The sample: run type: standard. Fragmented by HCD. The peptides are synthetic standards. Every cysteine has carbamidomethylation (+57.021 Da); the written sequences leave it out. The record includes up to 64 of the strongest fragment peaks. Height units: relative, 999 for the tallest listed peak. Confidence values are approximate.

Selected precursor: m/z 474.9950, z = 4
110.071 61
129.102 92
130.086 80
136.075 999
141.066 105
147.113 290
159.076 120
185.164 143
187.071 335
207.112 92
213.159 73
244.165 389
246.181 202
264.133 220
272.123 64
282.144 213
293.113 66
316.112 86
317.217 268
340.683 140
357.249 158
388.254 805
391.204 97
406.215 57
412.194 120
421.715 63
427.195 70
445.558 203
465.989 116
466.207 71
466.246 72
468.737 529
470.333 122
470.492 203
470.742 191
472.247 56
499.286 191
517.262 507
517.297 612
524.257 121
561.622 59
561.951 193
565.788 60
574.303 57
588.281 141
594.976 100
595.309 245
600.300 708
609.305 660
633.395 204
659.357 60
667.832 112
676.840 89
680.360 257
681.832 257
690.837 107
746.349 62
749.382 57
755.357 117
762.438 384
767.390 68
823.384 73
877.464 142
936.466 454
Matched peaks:
mz,ion
110.071,imm H
129.102,y(1)-H2O+
130.086,y(1)-NH3+
136.075,imm Y
147.113,y(1)+
207.112,a(2)+
246.181,y(2)+
264.133,int. PPS-H2O
272.123,int. EAA
282.144,int. PPS
293.113,int. YE
317.217,y(3)+
340.683,y(6)++
388.254,y(4)+
412.194,b(7)++
468.737,b(8)++
470.492,precursor-H2O++++
470.742,precursor-NH3++++
472.247,y(9)-H2O++
499.286,y(5)-H2O+
517.262,b(9)++
517.297,y(5)+
565.788,b(10)++
600.300,b(11)-H2O++
609.305,b(11)++
680.360,y(6)+
681.832,b(12)-H2O++
690.837,b(12)++
746.349,b(13)-H2O++
749.382,y(7)-H2O+
755.357,b(13)++
767.390,y(7)+
823.384,b(7)+
936.466,b(8)+
Hits: {"SFHNLSHLPPSYEAAVK": "very high, 99%"}
PTMs: none
Formula: C87H129N23O25
Theoretical neutral mass: 1895.9530 Da
Error: -1.1 ppm
Share of listed intensity explained: 68%
Bonds covered: 10 of 16
Measured neutral mass: 1895.951 Da